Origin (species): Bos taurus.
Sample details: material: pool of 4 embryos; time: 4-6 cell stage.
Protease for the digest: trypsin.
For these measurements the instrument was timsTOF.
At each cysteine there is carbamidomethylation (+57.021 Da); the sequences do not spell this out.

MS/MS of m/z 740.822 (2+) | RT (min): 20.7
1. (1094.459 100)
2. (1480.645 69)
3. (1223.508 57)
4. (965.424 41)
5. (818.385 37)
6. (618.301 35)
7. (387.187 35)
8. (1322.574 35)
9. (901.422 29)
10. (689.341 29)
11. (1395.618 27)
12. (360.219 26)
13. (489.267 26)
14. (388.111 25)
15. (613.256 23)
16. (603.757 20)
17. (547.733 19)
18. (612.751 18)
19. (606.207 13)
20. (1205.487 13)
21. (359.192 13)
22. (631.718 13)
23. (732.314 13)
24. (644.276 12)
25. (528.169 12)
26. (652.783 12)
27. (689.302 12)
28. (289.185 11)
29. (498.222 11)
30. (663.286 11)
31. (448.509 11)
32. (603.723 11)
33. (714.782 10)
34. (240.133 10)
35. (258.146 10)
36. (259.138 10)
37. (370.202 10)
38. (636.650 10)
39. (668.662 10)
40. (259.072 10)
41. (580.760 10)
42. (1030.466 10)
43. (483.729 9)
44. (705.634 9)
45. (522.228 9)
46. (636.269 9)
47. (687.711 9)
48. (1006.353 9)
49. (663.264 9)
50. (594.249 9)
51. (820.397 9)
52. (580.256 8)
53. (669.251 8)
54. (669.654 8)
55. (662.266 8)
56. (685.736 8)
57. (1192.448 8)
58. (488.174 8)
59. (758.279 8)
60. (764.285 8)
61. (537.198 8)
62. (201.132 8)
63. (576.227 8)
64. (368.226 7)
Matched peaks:
m/z 1094.459: y10+
m/z 1480.645: parent+
m/z 1223.508: y11+
m/z 965.424: y9+
m/z 818.385: y8+
m/z 618.301: y6+
m/z 387.187: b4+
m/z 1322.574: y12+
m/z 901.422: y9-CH4SO+
m/z 689.341: y7+
m/z 360.219: y4+
m/z 489.267: y5+
m/z 603.757: y11-NH3++
m/z 547.733: y10++
m/z 1205.487: y11-H2O+
m/z 359.192: a4+
m/z 732.314: parent-NH3++
m/z 652.783: y12-H2O++
m/z 289.185: y3+
m/z 498.222: b5-H2O+
m/z 240.133: b3-H2O+
m/z 258.146: b3+
m/z 1030.466: y10-CH4SO+
m/z 663.264: b6+
m/z 1192.448: b11+
Peptide: SAVEEM(+15.99)EAEEAAAK
Probability correct: 99%
Alternatives: none close
Theoretical neutral mass: 1479.6399 Da
Backbone bonds with an ion: 10 of 13